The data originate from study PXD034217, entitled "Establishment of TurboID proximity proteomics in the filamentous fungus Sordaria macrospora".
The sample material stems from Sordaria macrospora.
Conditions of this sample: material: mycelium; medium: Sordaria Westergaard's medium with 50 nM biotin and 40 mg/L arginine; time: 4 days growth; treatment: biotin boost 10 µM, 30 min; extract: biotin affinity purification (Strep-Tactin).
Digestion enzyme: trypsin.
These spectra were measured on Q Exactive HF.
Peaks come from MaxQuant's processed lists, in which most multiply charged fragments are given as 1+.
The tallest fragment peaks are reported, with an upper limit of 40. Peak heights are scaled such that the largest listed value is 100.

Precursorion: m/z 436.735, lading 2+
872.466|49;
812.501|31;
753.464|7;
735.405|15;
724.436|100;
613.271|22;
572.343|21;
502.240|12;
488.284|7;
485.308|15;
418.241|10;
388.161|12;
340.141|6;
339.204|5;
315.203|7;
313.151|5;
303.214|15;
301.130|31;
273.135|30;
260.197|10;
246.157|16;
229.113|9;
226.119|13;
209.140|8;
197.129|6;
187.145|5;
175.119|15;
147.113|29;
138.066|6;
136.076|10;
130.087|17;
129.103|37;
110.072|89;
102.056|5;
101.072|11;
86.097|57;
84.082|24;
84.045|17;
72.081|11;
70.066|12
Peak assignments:
y1 +K: 147.113
y2 +L: 260.197
y4 +PQ: 485.308
y5 +S: 572.343
y6 +Y: 735.405
b2 +HY: 301.130
b3 +S: 388.161
b5 +PQ: 613.271
y1-18: 129.103
y1-17: 130.087
a2: 273.135
parent: 872.466
PQ internal: 226.119
SPQ internal: 313.151
PQL internal: 339.204
immonium P: 70.066
immonium Q-17: 84.045
immonium K-17: 84.082
immonium L/I: 86.097
immonium Q: 101.072
immonium H: 110.072
immonium Y: 136.076
Proposed sequence: HYSPQLK
Chance of being right: 0.99
Mods: none; Calculated monoisotopic mass: 871.4552 Da; Matched intensity: 66%; Cleavages seen: 5 of 6; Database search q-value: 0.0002; Protein match: General stress protein FMN-binding split barrel domain-containing protein (SMACR_00802, A0A8S8ZZU6); Position in protein: 180-186